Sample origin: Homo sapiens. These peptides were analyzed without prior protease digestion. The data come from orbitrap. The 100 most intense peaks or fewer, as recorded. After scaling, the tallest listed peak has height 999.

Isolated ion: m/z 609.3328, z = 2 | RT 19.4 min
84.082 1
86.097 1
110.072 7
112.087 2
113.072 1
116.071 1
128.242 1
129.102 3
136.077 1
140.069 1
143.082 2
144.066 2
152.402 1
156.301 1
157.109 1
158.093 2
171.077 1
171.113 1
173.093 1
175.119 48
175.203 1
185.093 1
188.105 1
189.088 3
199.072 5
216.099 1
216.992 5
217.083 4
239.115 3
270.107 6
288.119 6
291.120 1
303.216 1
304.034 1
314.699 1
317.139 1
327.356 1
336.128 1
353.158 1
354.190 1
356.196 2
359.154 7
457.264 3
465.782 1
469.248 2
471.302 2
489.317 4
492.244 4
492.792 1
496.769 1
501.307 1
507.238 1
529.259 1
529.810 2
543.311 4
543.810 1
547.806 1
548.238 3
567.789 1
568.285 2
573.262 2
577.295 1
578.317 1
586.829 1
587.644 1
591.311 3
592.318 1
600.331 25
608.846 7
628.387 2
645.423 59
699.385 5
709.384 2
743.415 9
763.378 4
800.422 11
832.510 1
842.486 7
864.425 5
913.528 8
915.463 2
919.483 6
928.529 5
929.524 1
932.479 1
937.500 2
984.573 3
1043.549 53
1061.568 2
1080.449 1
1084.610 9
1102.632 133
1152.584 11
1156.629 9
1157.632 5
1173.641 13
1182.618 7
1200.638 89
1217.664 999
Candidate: DTAAVDRSVKR [probable]
Modifications: none
Elemental formula: C49H88N18O18
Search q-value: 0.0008
Precursor neutral mass: 1216.651 Da
Residues whose order the peaks leave open: V5-D6, S8-V9
Peak labels:
K-NH3 immonium 84.082
R-NH3 immonium 112.087
y1-H2O 157.109
y1-NH3 158.093
y1 175.119
a2 189.088
b2-H2O 199.072
b2 217.083
b3-H2O 270.107
b3 288.119
y2 303.216
y5-NH3²⁺ 314.699
b4 359.154
y8-NH3²⁺ 457.264
y8²⁺ 465.782
y4-H2O 471.302
y4 489.317
y9-NH3²⁺ 492.792
y10-NH3²⁺ 543.311
y10-NH3²⁺+i 543.810
b6 573.262
p-H2O²⁺ 600.331
y5-NH3 628.387
y5 645.423
y6-NH3 743.415
y7-NH3 842.486
y8-NH3 913.528
b9 915.463
y9-NH3 984.573
b10 1043.549
y10-H2O 1084.610
y10 1102.632
p 1217.664